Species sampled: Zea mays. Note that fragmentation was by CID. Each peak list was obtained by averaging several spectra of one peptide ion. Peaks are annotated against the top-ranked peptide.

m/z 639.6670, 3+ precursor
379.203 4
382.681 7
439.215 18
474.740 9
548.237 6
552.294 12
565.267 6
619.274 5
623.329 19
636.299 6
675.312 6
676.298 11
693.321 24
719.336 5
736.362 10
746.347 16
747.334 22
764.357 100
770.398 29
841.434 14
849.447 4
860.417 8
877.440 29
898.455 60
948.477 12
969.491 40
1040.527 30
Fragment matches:
764.357 → b_8
898.455 → y_8
969.491 → y_9
1040.527 → y_10
877.440 → b_9
770.398 → y_6
693.321 → b_7
747.334 → b_8-NH3
623.329 → y_5
439.215 → y_3
746.347 → b_8-H2O
841.434 → y_7
948.477 → b_10
552.294 → y_4
676.298 → b_7-NH3
736.362 → a_8
474.740 → b_10 2+
860.417 → b_9-NH3
382.681 → b_8 2+
636.299 → b_6
565.267 → b_5
548.237 → b_5-NH3
675.312 → b_7-H2O
619.274 → b_6-NH3
849.447 → a_9
379.203 → b_3
Putative peptide: QHLGEAGAIAAGAFALYEK [confident, 99%]
PTMs: none
Elemental formula: C87H133N23O26
Theoretical neutral mass: 1915.9792 Da
Cleavages seen: 13 of 18